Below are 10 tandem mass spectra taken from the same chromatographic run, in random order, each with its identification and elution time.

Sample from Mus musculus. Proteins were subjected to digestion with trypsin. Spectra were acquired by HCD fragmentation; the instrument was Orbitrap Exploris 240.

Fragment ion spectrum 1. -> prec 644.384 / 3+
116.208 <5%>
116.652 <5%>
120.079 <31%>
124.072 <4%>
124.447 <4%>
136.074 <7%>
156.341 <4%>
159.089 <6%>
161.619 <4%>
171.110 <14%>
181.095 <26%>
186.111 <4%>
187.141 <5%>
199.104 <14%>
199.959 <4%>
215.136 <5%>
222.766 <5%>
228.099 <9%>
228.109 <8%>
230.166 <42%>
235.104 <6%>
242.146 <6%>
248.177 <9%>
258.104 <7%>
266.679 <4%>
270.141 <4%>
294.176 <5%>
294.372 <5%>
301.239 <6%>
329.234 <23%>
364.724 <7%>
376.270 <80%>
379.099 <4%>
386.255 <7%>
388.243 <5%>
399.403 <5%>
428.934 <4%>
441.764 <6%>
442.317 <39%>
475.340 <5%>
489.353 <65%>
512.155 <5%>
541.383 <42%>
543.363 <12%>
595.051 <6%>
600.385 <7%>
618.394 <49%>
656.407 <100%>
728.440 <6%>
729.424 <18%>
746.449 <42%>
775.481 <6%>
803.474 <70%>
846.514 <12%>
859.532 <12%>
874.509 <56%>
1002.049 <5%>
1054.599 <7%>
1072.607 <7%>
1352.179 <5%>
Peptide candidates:
1. [TMT6plex]-VIVN[Deamidated]FAPTIQEIK[TMT6plex], 99%
Fragment annotation:
120.08	F immonium
171.11	internal PT-28
181.10	internal PT-18
187.14	internal TI-28
199.10	internal PT
215.14	internal TI
230.17	cleaved tag
242.15	internal IQ
258.10	internal QE
270.14	internal APT
301.24	a1
329.23	b1
364.72	y4-18^2+
376.27	y1
442.32	b2
489.35	y2
541.38	b3
600.39	y3-18
618.39	y3
656.41	b4
728.44	y4-18
729.42	y4-17
746.45	y4
775.48	a5
803.47	b5
846.51	a6
859.53	y5
874.51	b6
1054.60	b8-18
1072.61	b8
Recorded at 99.2 min

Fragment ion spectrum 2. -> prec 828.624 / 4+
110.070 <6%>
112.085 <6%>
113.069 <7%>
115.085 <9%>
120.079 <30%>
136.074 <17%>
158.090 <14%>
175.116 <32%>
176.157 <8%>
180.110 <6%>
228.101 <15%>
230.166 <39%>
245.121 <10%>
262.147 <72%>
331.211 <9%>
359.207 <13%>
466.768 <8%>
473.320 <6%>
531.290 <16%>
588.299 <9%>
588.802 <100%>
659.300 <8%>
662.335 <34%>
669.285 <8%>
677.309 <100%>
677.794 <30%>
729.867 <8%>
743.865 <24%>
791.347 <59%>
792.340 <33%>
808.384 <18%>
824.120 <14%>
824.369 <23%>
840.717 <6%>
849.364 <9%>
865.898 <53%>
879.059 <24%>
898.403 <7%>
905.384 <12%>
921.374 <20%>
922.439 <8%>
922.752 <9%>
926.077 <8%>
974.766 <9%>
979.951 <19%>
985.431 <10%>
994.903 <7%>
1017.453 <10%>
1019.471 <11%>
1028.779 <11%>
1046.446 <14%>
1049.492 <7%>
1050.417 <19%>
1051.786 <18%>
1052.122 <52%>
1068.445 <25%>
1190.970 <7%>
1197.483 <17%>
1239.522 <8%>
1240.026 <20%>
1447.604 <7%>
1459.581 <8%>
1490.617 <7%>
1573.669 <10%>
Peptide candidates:
1. [TMT6plex]-ESK[TMT6plex]EEDFYEDLDRFEEN[Deamidated]GTQESR, 99%
Fragment annotation:
112.09	R-17 immonium
120.08	F immonium
136.07	Y immonium
158.09	y1-17
175.12	y1
230.17	cleaved tag
245.12	y2-17
262.15	y2
331.21	a1
359.21	b1
466.77	b4^2+
531.29	b5^2+
588.80	b6^2+
659.30	y6-18
662.34	b7^2+
677.31	y6
743.87	b8^2+
791.35	y13^2+
792.34	y7
808.38	b9^2+
824.12	precursor-18^4+
824.37	precursor-17^4+
840.72	b16^3+
865.90	b10^2+
879.06	b17^3+
921.37	y8
922.44	b11^2+
979.95	b12^2+
994.90	y16^2+
1017.45	b21^3+
1049.49	b13-17^2+
1050.42	y9
1068.45	y17^2+
1197.48	y10
Recorded at 72.3 min

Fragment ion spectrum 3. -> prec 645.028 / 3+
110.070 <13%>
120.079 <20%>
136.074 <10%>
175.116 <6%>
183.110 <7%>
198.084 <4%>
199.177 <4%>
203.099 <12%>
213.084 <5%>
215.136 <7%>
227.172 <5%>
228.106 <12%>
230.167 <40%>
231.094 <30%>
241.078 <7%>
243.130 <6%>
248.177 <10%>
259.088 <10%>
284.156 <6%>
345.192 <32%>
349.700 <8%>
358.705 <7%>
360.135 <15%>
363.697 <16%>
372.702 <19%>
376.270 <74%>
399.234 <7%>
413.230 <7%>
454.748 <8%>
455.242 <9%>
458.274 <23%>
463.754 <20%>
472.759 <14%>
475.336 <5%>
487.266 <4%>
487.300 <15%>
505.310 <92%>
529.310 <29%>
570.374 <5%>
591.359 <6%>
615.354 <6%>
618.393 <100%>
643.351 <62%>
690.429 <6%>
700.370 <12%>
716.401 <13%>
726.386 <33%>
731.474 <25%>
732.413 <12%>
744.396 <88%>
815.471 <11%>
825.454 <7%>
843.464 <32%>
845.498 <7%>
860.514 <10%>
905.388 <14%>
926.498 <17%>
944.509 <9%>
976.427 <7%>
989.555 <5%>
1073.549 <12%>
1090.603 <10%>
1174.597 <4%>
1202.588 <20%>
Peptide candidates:
1. [TMT6plex]-N[Deamidated]LANTVTEEILEK[TMT6plex], 99%
Fragment annotation:
199.18	internal IL-28
203.10	internal TE-28
213.08	internal TE-18
215.14	internal EI-28
227.17	internal IL
230.17	cleaved tag
231.09	internal TE
241.08	internal EE-18
243.13	internal EI
259.09	internal EE
345.19	b1
360.14	internal TEE
376.27	y1
458.27	b2
487.30	y2-18
505.31	y2
529.31	b3
615.35	a4
618.39	y3
643.35	b4
716.40	a5
726.39	b5-18
731.47	y4
744.40	b5
815.47	a6
825.45	b6-18
843.46	b6
860.51	y5
926.50	b7-18
944.51	b7
989.56	y6
1073.55	b8
1090.60	y7
1174.60	a9
1202.59	b9
Recorded at 104.2 min

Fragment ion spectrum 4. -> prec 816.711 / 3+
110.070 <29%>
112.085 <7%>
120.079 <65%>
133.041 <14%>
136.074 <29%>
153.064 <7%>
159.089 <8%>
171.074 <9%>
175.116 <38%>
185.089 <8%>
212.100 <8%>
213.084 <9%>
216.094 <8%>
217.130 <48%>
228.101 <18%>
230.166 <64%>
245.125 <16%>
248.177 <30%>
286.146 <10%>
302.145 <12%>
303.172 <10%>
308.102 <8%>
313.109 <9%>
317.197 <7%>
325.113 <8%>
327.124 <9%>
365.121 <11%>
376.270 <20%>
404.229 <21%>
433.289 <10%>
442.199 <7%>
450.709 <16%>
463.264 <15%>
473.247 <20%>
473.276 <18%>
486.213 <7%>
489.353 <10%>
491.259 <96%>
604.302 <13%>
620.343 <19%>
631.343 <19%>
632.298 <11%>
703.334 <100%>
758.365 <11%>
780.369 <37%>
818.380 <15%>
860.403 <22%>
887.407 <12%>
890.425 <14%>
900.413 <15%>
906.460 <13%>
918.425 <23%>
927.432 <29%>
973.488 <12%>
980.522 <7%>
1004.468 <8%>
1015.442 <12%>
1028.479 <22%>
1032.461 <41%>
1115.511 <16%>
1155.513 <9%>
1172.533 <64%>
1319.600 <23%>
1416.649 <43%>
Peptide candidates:
1. [TMT6plex]-SSSPN[Deamidated]NTNPFGSTFC[Carbamidomethyl]FGLQR, 95%
Fragment annotation:
112.09	R-17 immonium
120.08	F immonium
133.04	C(cam) immonium
175.12	y1
185.09	internal SP
212.10	internal NP
213.08	internal PN[Deamidated]
216.09	internal NT
217.13	internal PF-28
230.17	cleaved tag
245.13	internal PF
286.15	y2-17
302.15	internal PFG
303.17	y2
308.10	internal FC[Carbamidomethyl]
317.20	b1
327.12	internal PN[Deamidated]N
365.12	internal C[Carbamidomethyl]FG
404.23	b2
463.26	a3
473.25	b3-18
473.28	y4
491.26	b3
620.34	y5
703.33	b5
780.37	y6
890.43	a7
900.41	b7-18
918.43	b7
927.43	y7
1004.47	a8
1015.44	b8-17
1028.48	y8
1032.46	b8
1115.51	y9
1155.51	y10-17
1172.53	y10
1319.60	y11
1416.65	y12
Recorded at 89.1 min

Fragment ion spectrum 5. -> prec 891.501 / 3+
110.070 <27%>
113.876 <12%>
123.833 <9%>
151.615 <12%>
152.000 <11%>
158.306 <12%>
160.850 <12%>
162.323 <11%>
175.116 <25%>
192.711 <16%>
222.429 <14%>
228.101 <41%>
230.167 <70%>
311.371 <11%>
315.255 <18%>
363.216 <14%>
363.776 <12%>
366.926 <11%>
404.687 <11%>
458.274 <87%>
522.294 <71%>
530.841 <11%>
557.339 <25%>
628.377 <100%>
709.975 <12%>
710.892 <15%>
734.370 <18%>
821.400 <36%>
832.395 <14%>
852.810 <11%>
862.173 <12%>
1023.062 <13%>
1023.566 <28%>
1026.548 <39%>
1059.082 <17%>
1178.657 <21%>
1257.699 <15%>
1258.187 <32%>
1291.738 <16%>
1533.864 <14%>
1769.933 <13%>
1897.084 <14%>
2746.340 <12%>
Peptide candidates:
1. [TMT6plex]-LN[Deamidated]VAPVSDIIEIK[TMT6plex]SPDTFVR, 98%
Fragment annotation:
175.12	y1
230.17	cleaved tag
315.26	a1
458.27	b2
522.29	y4
557.34	b3
628.38	b4
710.89	y10^2+
734.37	y6
821.40	y7
1023.06	y16^2+
1023.57	y16^2+ isotope
1026.55	b8
1178.66	y8
1291.74	y9
1533.86	y11
Recorded at 102.8 min

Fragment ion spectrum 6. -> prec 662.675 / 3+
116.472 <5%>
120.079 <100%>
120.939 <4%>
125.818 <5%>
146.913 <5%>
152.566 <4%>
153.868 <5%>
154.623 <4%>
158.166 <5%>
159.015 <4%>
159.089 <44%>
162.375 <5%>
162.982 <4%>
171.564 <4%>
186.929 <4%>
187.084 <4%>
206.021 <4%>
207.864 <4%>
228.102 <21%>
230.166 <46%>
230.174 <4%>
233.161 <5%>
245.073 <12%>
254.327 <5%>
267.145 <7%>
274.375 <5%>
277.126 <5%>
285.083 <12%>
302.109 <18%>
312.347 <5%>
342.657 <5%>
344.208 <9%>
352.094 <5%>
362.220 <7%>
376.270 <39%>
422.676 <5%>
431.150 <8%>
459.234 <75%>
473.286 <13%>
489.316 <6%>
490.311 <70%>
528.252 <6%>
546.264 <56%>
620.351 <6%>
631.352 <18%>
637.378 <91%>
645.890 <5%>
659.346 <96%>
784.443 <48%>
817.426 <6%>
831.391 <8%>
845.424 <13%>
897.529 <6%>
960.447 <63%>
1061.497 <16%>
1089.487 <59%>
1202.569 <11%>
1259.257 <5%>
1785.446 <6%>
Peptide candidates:
1. [TMT6plex]-NN[Deamidated]SIWDELFFNK[TMT6plex], 90%
2. [TMT6plex]-N[Deamidated]NSIWDELFFNK[TMT6plex], 5%
These differ only in where the modification sits.
Fragment annotation (top candidate):
120.08	F immonium
159.09	W immonium
230.17	cleaved tag
245.07	internal DE
302.11	internal WD
344.21	b1
376.27	y1
431.15	internal WDE
459.23	b2
473.29	y2-17
490.31	y2
528.25	b3-18
546.26	b3
620.35	y3-17
631.35	a4
637.38	y3
659.35	b4
784.44	y4
817.43	a5
845.42	b5
897.53	y5
960.45	b6
1061.50	a7
1089.49	b7
1202.57	b8
Recorded at 117.1 min

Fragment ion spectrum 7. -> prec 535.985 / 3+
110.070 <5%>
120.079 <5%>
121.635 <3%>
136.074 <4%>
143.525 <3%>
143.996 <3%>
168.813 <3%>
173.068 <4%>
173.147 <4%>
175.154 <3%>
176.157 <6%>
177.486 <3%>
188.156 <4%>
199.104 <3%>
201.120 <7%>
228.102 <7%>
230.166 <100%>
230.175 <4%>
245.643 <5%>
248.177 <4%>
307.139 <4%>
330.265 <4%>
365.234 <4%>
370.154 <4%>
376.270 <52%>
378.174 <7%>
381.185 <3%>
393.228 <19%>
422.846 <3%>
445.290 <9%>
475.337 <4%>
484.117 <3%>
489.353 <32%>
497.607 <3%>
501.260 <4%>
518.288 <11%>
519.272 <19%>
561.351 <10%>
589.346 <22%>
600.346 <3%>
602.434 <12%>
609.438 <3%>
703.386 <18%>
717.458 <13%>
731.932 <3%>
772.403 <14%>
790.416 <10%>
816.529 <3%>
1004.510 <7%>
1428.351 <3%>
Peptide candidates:
1. [TMT6plex]-YPVNSVN[Deamidated]ILK[TMT6plex], 99%
Fragment annotation:
136.07	Y immonium
230.17	cleaved tag
365.23	a1
376.27	y1
393.23	b1
489.35	y2
561.35	a3
589.35	b3
602.43	y3
703.39	b4
717.46	y4
772.40	b5-18
790.42	b5
816.53	y5
1004.51	b7
Recorded at 75.4 min

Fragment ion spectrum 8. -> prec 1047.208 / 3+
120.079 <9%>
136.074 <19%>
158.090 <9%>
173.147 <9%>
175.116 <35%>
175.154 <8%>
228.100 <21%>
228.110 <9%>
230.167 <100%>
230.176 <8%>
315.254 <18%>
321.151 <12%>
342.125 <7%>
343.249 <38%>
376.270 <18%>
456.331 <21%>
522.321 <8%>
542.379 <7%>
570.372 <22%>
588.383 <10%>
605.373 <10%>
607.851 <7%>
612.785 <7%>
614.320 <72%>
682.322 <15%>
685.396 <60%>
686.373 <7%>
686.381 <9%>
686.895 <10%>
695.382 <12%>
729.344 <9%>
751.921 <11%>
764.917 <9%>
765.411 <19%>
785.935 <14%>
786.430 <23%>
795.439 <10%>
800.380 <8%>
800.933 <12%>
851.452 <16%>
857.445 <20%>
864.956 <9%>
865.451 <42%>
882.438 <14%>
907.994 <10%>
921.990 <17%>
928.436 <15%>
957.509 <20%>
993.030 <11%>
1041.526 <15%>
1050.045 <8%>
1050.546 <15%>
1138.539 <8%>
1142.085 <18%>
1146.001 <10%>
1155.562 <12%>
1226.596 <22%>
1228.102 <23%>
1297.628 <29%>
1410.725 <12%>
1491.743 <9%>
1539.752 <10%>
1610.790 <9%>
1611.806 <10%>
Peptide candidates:
1. [TMT6plex]-LLNN[Deamidated]GDK[TMT6plex]WEAEIAANIQADYLYR, 99%
Fragment annotation:
136.07	Y immonium
158.09	y1-17
175.12	y1
230.17	cleaved tag
315.25	a1
321.15	y2-17
343.25	b1
456.33	b2
542.38	a3
570.37	b3
607.85	b7^2+
614.32	y4
685.40	b4
729.34	y5
765.41	b9^2+
800.38	y6
800.93	b10^2+
857.45	b6
865.45	b11^2+
921.99	b12^2+
928.44	y7
957.51	b13^2+
993.03	b14^2+
1041.53	y8
1050.05	b15^2+
1050.55	b15^2+ isotope
1138.54	y9-17
1142.09	y17^2+
1155.56	y9
1226.60	y10
1228.10	y19^2+
1297.63	y11
1410.73	y12
1539.75	y13
1610.79	y14
1611.81	y14 isotope
Recorded at 112.7 min

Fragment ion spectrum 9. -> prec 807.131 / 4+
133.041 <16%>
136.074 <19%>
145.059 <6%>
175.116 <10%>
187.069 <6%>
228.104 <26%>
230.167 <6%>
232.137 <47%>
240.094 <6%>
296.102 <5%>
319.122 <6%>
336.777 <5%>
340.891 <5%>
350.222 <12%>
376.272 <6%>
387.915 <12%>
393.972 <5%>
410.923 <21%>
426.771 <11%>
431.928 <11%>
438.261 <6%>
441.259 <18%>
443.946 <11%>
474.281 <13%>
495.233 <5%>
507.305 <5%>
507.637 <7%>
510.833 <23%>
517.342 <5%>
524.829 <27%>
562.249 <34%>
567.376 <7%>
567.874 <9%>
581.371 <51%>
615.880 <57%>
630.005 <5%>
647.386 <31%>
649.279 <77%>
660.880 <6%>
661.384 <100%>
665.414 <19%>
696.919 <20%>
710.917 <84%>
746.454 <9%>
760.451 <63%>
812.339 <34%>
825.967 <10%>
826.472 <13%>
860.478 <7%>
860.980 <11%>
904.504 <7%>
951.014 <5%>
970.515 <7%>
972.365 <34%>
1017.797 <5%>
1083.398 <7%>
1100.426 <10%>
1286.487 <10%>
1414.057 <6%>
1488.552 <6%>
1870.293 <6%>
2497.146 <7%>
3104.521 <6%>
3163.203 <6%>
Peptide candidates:
1. [TMT6plex]-AHK[TMT6plex]GPVLC[Carbamidomethyl]VVMSSN[Deamidated]GEQC[Carbamidomethyl]YSGGTDGR, 95%
Fragment annotation:
133.04	C(cam) immonium
136.07	Y immonium
145.06	internal SG
175.12	y1
187.07	internal GE
230.17	cleaved tag
232.14	y2
350.22	b6^3+
387.92	b7^3+
426.77	b4^2+
438.26	b2
441.26	b8^3+
474.28	b9^3+
507.31	b10^3+
507.64	b10^3+ isotope
524.83	b6^2+
562.25	y6
581.37	b7^2+
649.28	y7
661.38	b8^2+
710.92	b9^2+
760.45	b10^2+
812.34	y8
825.97	b11^2+
826.47	b11^2+ isotope
860.48	b12-18^2+
860.98	b12-17^2+
970.52	b14^2+
972.37	y9
1017.80	b25^3+
1083.40	y10-17
1100.43	y10
1286.49	y12
1488.55	y14
Recorded at 53.1 min

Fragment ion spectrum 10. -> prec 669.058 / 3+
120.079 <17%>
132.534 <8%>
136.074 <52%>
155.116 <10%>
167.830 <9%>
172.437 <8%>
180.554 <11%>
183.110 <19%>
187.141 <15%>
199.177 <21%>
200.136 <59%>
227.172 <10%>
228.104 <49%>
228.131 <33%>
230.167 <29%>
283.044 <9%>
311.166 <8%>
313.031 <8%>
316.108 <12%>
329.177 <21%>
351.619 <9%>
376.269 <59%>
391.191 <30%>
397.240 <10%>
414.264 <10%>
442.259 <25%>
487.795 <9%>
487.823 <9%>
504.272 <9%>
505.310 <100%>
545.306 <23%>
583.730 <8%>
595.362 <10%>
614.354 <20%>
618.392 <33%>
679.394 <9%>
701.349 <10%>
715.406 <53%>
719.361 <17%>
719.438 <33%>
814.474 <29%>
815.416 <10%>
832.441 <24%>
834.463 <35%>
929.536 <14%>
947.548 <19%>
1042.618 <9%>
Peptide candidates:
1. NLYLSQLIILDTLEK[TMT6plex], 99%
Fragment annotation:
136.07	Y immonium
199.18	internal LI-28
200.14	a2
227.17	internal LI
228.13	b2
230.17	cleaved tag
311.17	internal LSQ-18
329.18	internal LSQ
376.27	y1
391.19	b3
442.26	internal LSQL
504.27	b4
505.31	y2
618.39	y3
701.35	b6-18
719.36	b6
719.44	y4
815.42	b7-17
832.44	b7
834.46	y5
929.54	y6-18
947.55	y6
1042.62	y7-18
Recorded at 115.9 min